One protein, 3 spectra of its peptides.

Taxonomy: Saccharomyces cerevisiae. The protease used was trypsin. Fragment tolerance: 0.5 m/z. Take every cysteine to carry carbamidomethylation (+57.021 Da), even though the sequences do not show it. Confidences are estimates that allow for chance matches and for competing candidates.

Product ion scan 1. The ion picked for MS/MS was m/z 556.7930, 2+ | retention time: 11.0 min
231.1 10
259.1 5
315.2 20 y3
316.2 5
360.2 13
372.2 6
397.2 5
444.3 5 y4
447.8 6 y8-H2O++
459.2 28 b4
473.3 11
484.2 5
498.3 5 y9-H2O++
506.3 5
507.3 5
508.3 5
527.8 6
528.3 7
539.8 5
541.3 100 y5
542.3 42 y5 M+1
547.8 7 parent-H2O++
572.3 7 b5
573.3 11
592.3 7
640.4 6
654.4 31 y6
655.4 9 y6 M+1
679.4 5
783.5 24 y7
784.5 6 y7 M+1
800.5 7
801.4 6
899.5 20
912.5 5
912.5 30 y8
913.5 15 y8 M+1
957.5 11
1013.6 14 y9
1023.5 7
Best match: VTEEIPEPAK [firm, 99%]

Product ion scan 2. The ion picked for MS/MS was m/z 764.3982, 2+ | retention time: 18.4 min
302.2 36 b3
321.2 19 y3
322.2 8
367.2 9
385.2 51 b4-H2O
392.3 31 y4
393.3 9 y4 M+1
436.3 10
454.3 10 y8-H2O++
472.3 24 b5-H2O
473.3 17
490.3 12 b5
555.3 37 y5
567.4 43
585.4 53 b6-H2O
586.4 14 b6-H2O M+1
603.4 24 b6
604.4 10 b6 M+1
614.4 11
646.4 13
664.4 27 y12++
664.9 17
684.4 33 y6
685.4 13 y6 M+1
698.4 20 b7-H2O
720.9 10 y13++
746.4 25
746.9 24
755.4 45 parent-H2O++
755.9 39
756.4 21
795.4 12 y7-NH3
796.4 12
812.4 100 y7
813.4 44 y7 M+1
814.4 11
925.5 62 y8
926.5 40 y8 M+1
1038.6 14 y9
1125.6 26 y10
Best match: SLTTSLIQEYASSK [firm, 99%]

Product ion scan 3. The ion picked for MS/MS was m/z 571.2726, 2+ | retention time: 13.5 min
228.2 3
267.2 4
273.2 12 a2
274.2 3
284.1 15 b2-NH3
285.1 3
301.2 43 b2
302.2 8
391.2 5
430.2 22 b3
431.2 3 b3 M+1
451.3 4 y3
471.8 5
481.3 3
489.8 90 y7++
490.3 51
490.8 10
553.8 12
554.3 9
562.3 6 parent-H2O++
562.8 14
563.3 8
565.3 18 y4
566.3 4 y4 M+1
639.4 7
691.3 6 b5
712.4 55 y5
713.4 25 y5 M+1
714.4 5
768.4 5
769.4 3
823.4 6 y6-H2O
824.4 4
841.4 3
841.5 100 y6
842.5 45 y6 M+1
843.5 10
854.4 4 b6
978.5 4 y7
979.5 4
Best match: YHEFNYIR [firm, 99%]

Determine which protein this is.
V-type proton ATPase subunit d (VMA6, P32366).

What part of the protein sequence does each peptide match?
SLTTSLIQEYASSK (62-75), YHEFNYIR (77-84), VTEEIPEPAK (196-205).

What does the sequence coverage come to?
The coverage comes to 32 of 345 residues, or 9%.